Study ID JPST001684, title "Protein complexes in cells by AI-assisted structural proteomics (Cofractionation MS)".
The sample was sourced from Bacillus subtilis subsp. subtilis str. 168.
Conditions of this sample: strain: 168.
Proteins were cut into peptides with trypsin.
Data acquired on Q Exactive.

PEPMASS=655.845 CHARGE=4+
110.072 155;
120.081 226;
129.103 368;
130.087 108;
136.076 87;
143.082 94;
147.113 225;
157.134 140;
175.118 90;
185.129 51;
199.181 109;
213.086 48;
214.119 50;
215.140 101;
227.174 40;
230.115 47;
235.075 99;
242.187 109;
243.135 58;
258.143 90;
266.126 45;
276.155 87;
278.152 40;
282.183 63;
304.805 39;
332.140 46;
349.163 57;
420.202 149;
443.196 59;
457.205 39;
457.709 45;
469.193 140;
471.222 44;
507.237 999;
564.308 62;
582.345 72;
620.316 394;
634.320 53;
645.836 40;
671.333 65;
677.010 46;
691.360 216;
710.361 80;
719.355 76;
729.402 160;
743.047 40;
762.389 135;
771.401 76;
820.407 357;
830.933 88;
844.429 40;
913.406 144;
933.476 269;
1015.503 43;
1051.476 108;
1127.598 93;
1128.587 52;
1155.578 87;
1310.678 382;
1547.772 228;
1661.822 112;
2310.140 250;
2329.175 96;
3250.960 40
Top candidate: TQQYLLNVLEQYPQDRIEIEK
Confidence: 0.90
Competing matches: nothing close
Formula: C117H186N30O38; Monoisotopic mass: 2619.3544 Da; Explained intensity: 27%; Bonds covered: 8 of 20; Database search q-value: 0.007; Observed mass: 2619.351 Da; Order not fixed by the main ion series: T1-Q2, Q3-L5, L6-V8, E10-Q11, P13-I19
Fragment annotation:
y1-H2O: 129.103
y1-NH3: 130.087
imm(Y): 136.076
y1: 147.113
b2-NH3: 213.086
b2: 230.115
y2-H2O: 258.143
y2: 276.155
y9++: 564.308
b5: 634.320
y10++: 645.836
b6-H2O: 729.402
y13++: 830.933
b7-NH3: 844.429
y9: 1127.598
p++: 1310.678
y12: 1547.772